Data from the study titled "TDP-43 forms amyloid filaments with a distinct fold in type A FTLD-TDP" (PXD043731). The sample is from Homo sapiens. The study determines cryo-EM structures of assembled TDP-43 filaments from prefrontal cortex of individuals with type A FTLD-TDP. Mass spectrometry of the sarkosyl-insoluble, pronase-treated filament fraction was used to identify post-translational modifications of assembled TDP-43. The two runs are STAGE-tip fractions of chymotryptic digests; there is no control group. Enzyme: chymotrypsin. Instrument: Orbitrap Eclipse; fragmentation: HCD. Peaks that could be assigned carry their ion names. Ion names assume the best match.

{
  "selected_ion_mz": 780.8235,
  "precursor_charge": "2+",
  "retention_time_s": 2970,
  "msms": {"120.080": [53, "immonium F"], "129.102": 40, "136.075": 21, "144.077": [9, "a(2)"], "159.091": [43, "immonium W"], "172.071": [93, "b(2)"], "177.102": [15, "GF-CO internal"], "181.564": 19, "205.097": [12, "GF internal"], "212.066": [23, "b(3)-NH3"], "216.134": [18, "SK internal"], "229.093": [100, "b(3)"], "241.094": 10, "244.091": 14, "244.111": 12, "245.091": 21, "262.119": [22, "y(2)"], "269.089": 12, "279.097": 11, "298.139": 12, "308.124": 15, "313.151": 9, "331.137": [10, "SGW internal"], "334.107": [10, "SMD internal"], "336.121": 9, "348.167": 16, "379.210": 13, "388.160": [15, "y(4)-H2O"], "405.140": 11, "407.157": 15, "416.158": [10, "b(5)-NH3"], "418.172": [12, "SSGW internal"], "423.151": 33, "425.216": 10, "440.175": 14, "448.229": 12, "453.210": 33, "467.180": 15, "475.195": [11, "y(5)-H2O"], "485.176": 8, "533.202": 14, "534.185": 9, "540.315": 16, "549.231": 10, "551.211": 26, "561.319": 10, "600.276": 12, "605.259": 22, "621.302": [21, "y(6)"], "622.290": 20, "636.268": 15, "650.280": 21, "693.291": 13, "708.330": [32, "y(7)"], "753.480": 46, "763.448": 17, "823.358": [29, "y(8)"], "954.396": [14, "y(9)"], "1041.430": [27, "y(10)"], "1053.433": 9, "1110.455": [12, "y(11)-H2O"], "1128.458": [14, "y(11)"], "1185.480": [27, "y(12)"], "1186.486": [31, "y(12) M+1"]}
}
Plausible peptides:
- NGGFGSSMDSKSSGWG: confident
Bond coverage: 10 of 15
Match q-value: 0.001
Precursor neutral mass: 1559.632 Da
Order not shown by the fragments: N1-G2, K11-G14, W15-G16